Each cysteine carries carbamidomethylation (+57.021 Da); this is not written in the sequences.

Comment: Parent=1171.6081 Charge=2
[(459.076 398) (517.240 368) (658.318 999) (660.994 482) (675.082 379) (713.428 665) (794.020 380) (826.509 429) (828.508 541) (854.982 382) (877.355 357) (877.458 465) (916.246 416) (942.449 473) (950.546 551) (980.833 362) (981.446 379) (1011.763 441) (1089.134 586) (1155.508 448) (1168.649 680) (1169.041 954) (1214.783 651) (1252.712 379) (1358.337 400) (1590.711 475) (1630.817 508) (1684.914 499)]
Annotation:
658.32,b6
713.43,y7
826.51,y8
1252.71,y12
1684.91,y16
Matches: {"ELCAALPGMFPESIIPTLLQAA": 0.60}

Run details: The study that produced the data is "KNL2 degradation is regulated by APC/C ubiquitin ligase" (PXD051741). In terms of species, the sample is from Arabidopsis thaliana. Sample details: extract: IgG bead affinity purification, in-gel tryptic digest. Cleavage enzyme: trypsin. Acquisition was done on maXis.